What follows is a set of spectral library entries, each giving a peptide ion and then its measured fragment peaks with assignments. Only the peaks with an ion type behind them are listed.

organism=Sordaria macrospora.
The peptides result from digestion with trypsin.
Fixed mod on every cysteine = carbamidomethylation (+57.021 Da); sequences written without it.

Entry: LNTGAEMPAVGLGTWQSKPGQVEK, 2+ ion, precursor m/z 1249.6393
- 568.270  7 = b6-H2O
- 569.261  10 = b6-NH3
- 586.292  8 = b6
- 657.357  57 = y6
- 699.312  10 = b7-H2O
- 700.298  25 = b7-NH3
- 717.323  10 = b7
- 785.451  8 = y7
- 868.391  3 = b9-NH3
- 872.485  15 = y8
- 967.458  8 = b10-NH3
- 984.487  9 = b10
- 1000.543  5 = y9
- 1136.565  8 = b12-H2O
- 1186.626  8 = y10
- 1287.662  5 = y11
- 1344.687  25 = y12
- 1457.780  5 = y13
- 1458.773  6 = y13 iso1
- 1514.795  56 = y14
- 1613.869  7 = y15
- 1764.935  12 = y17-NH3
- 1781.961  60 = y17
- 1782.949  100 = y17 iso1
- 1912.971  16 = y18
- 2042.037  5 = y19
Posterior probability: 0.99